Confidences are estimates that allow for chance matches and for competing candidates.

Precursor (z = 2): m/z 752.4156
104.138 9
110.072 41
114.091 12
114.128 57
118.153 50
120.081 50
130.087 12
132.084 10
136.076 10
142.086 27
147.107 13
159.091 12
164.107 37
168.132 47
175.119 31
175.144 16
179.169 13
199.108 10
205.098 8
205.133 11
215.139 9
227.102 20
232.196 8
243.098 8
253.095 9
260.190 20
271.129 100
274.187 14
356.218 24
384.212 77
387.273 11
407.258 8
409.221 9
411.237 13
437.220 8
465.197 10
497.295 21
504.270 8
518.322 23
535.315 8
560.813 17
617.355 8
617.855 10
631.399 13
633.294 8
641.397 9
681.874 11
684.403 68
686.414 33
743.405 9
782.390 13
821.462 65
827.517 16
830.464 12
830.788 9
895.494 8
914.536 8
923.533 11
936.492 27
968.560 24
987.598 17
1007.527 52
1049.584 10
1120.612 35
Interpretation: (+42.01)-VEIIADHPAELVR (confident)
Modified residues: acetylation on the N-terminus; Elemental formula: C67H110N18O21; Calculated monoisotopic mass: 1502.8093 Da; Source protein: Runt-related transcription factor 2 (RUNX2, Q13950); Residues: 103-115; Organism: Homo sapiens; Measured neutral mass: 1502.817 Da
What each peak is:
imm(H)	110.072
a(1)	114.091
b(1)	142.086
y(1)	175.119
internal DH	253.095
b(2)	271.129
y(2)	274.187
a(3)	356.218
b(3)	384.212
y(3)	387.273
y(7)++	411.237
b(4)	497.295
y(9)++	504.270
y(10)++	560.813
y(11)++	617.355
y(11)++ M+1	617.855
y(12)++	681.874
y(6)	684.403
parent-H2O++	743.405
y(7)	821.462
y(8)	936.492
y(9)	1007.527
y(10)	1120.612

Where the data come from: The analysed material came from Homo sapiens. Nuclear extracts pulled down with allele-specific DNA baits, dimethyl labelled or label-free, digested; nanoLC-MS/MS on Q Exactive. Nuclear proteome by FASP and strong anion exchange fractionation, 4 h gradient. Dissociation method: HCD.